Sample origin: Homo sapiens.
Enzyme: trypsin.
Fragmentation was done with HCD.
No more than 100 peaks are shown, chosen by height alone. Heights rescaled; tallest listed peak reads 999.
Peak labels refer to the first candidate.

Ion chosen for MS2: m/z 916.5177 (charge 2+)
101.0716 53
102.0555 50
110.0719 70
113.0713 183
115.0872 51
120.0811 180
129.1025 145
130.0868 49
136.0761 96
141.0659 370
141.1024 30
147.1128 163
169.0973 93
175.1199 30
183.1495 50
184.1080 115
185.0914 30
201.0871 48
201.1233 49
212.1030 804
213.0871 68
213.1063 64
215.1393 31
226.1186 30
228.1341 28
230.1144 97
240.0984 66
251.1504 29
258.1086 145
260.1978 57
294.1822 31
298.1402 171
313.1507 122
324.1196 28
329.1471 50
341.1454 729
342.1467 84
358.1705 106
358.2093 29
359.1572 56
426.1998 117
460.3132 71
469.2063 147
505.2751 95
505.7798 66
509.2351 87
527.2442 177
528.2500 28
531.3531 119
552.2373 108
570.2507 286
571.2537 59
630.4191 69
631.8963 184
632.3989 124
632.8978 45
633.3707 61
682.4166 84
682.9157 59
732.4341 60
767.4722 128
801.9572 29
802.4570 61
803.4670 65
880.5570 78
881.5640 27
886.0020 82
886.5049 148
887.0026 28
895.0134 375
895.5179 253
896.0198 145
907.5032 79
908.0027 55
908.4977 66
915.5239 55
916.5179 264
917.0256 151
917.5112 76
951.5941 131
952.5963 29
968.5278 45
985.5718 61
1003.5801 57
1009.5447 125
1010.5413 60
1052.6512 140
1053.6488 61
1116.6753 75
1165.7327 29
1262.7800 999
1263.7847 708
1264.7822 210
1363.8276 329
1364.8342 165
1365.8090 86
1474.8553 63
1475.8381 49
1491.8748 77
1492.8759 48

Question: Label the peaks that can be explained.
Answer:
147.1128,y1
260.1978,y2
460.3132,y4
531.3531,y5
630.4191,y6
767.4722,y7
880.5570,y8
951.5941,y9
1052.6512,y10
1165.7327,y11
1262.7800,y12
631.8963,y12^2
1363.8276,y13
682.4166,y13^2
1491.8748,y14
141.0659,b1
212.1030,b2
341.1454,b3
469.2063,b4
570.2507,b5
129.1025,y1-18
130.0868,y1-17
1474.8553,y14-17
801.9572,y15-18^2
802.4570,y15-17^2
552.2373,b5-18
113.0713,a1
184.1080,a2
313.1507,a3
907.5032,prec-18^2
916.5179,prec^2
201.0871,int. AE
201.1233,int. SL
215.1393,int. LT
230.1144,int. QT
240.0984,int. EQ-18
251.1504,int. LH
258.1086,int. EQ
329.1471,int. AEQ
359.1572,int. EQT
633.3707,int. PLTALH
101.0716,Q immonium
102.0555,E immonium
110.0719,H immonium
213.1063,b2+i
342.1467,b3+i
571.2537,b5+i
632.3989,y12^2+i
632.8978,y12^2+2i
682.9157,y13^2+i
881.5640,y8+i
908.0027,prec-18^2+i
908.4977,prec-18^2+2i
917.0256,prec^2+i
952.5963,y9+i
1053.6488,y10+i
1263.7847,y12+i
1264.7822,y12+2i
1364.8342,y13+i
1492.8759,y14+i

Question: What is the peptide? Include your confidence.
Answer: [+43.0058]-PAEQTPLTALHVASLIK
Probability: 99%

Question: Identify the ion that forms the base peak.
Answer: You are looking at y12 at m/z 1262.7800, which corresponds to the last 12 residues (PLTALHVASLIK), charge 1+.